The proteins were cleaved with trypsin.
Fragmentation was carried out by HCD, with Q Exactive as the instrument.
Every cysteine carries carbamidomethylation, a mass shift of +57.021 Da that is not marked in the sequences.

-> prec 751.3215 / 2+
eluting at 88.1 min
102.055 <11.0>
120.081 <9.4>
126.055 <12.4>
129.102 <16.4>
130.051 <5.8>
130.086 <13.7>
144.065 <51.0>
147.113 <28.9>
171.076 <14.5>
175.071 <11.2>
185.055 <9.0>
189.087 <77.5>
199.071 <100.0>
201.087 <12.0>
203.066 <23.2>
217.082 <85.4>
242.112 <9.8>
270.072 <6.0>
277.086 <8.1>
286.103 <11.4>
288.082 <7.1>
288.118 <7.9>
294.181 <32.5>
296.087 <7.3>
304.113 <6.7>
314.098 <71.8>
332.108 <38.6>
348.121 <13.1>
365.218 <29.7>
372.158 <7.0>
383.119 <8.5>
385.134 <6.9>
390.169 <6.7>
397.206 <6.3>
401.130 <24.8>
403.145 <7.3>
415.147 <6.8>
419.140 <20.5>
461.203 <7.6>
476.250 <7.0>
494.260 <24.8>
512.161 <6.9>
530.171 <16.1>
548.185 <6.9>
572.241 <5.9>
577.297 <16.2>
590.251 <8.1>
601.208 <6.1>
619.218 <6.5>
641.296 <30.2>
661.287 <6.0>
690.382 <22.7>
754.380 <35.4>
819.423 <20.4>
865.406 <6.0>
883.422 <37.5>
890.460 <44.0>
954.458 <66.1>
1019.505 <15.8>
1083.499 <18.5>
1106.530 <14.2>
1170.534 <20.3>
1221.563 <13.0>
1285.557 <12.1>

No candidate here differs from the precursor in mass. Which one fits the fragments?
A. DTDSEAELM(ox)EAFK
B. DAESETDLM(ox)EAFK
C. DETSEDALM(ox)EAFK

Chosen: A (DTDSEAELM(ox)EAFK).

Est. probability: 99%
Peak identities:
imm. E	102.055
imm. F	120.081
y1-H2O	129.102
y1-NH3	130.086
y1	147.113
internal DS-CO	175.071
internal DS-H2O	185.055
a2	189.087
b2-H2O	199.071
internal EA	201.087
internal DS	203.066
b2	217.082
internal M(ox)E	277.086
internal SEA	288.118
y2	294.181
a3	304.113
b3-H2O	314.098
b3	332.108
internal M(ox)EA	348.121
y3	365.218
internal ELM(ox)-H2O	372.158
internal ELM(ox)	390.169
b4-H2O	401.130
internal DSEA	403.145
b4	419.140
internal AELM(ox)	461.203
y4-H2O	476.250
y4	494.260
b5-H2O	530.171
b5	548.185
y5-CH4SO	577.297
b6-H2O	601.208
b6	619.218
y5	641.296
y6-CH4SO	690.382
y6	754.380
y7-CH4SO	819.423
y7-H2O	865.406
y7	883.422
y8-CH4SO	890.460
y8	954.458
y9-CH4SO	1019.505
y9	1083.499
y10-CH4SO	1106.530
y10	1170.534
y11-CH4SO	1221.563
y11	1285.557